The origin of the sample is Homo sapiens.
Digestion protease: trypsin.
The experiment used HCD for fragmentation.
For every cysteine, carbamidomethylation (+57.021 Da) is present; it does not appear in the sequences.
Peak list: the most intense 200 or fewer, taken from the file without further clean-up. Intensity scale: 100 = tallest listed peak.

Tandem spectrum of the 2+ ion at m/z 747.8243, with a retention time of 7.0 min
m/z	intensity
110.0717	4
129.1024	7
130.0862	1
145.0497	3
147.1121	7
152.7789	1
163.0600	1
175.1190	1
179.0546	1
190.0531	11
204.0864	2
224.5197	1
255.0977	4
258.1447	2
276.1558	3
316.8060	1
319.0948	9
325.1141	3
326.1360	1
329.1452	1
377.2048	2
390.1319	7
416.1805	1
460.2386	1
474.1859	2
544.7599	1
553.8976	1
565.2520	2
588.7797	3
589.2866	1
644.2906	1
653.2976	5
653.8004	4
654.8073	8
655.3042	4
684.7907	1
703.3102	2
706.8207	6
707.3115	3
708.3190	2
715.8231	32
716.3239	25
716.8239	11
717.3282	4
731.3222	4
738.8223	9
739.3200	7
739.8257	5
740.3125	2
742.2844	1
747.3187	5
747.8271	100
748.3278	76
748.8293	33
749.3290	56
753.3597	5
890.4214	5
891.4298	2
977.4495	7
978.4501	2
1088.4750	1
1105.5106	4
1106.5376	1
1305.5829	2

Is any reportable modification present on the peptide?
Yes. What should be reported: acetylation on the N-terminus and oxidation on M1.

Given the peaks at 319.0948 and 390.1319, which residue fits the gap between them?
Peak-to-peak difference 71.0371; matches alanine (A), residue mass 71.0371.

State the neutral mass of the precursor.
By the relation M = (m/z − 1.00728) × 2, M is 1493.634 Da.

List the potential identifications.
[+42.0106]-M[+15.9949]EAQSHSSTTTEK
Probability: 99%

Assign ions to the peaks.
147.11 is y1, 276.16 is y2, 377.20 is y3, 753.36 is y7, 890.42 is y8, 977.45 is y9, 1105.51 is y10, 588.78 is y11^2, 1305.58 is y12, 653.30 is y12^2, 190.05 is b1, 319.09 is b2, 390.13 is b3, 742.28 is b6, 129.10 is y1-H2O, 130.09 is y1-NH3, 258.14 is y2-H2O, 460.24 is y4-H2O, 1088.48 is y10-NH3, 644.29 is y12-H2O^2, 255.10 is b2-CH4SO, 326.14 is b3-CH4SO, 715.82 is p-CH4SO^2, 738.82 is p-H2O^2, 329.15 is internal EAQ, 110.07 is H immonium, 589.29 is y11^2 M+1, 653.80 is y12^2 M+1, 716.32 is p-CH4SO^2 M+1, 716.82 is p-CH4SO^2 M+2, 717.33 is p-CH4SO^2 M+3, 739.32 is p-H2O^2 M+1, 739.83 is p-H2O^2 M+2, 891.43 is y8 M+1, 978.45 is y9 M+1

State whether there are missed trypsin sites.
There are none.

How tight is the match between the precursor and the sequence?
With a calculated m/z of 747.8225, the error comes to +2.4 ppm.